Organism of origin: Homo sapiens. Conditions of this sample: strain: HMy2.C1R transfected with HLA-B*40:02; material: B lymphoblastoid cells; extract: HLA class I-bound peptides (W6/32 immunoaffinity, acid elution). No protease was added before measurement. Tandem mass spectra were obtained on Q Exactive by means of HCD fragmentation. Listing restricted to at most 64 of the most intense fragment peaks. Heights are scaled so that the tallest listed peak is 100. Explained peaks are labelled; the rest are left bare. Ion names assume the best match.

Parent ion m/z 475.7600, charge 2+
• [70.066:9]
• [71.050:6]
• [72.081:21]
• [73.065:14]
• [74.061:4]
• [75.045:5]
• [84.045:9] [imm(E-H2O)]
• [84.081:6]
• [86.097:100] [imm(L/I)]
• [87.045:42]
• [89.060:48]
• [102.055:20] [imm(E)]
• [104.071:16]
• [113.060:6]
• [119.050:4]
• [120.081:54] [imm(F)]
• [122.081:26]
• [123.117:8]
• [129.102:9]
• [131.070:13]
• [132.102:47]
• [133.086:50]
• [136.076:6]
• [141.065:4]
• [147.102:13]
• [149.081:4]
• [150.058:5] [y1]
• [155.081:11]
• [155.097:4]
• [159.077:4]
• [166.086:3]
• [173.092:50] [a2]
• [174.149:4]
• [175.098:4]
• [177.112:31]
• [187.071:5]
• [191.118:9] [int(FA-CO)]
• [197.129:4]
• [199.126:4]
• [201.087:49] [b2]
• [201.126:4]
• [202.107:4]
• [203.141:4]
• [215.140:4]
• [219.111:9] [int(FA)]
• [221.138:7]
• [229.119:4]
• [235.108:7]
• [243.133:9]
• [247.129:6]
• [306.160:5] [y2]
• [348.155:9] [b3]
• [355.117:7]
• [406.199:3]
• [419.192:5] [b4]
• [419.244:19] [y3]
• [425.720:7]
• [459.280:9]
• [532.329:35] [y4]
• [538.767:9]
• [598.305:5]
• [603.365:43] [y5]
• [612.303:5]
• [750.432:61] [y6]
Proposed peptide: AEFAILRM
Confidence: high
Elemental formula: C43H71N11O11S; Monoisotopic mass: 949.5055 Da; Share of listed intensity explained: 48%; Backbone bonds with an ion: 6 of 7; Protein: U5 small nuclear ribonucleoprotein 200 kDa helicase (SNRNP200, O75643); Location: 1360-1367; Species: Homo sapiens